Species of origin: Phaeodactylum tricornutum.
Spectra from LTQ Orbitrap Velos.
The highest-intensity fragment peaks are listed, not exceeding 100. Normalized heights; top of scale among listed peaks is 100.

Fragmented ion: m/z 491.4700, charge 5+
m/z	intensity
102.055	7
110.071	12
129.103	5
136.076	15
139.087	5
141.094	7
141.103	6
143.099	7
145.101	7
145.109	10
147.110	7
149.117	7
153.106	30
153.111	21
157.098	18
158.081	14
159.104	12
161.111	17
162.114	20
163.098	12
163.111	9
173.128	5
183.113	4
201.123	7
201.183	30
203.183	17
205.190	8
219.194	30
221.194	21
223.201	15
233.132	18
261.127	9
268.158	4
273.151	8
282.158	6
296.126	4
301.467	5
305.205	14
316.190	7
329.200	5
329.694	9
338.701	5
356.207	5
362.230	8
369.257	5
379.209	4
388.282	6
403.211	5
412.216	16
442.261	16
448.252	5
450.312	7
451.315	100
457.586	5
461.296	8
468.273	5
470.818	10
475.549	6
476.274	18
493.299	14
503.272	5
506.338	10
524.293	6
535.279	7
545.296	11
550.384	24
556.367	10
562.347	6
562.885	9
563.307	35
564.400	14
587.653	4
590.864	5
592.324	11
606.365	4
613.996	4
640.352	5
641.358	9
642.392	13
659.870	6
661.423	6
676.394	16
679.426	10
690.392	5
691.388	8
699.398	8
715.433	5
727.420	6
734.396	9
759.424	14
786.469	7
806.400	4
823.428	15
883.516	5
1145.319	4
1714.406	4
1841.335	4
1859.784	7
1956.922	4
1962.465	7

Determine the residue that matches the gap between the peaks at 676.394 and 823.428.
gap=147.034; residue=methionine (M) with oxidation; residue mass=147.035

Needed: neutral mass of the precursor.
Multiplying (m/z − 1.00728) by 5 gives a neutral mass of 2452.314 Da.

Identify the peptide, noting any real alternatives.
- (itraq8)-GNSLM(ox)LSM(ox)GDK(itraq8)EVK(itraq8), probability 99%

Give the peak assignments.
451.315 is y1, 563.307 is b3, 550.384 is y2, 476.274 is b2, 676.394 is b4, 823.428 is b5, 759.424 is y8^2, 642.392 is y6^2, 545.296 is b3-H2O, 679.426 is y3, 556.367 is y4^2, 734.396 is internal GDK(itraq8)E, 362.230 is b1, 102.055 is immonium E, 661.423 is y3-H2O, 727.420 is y8-CH4SO^2, 806.400 is b5-NH3

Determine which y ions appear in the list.
y1, y2, y3, y4, y6 and y8.

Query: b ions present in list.
b1, b2, b3, b4 and b5.

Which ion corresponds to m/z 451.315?
m/z 451.315 = y1; the last residue (K), charge 1+.

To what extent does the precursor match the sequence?
The computed m/z is 491.4759; the error is therefore -12.1 ppm.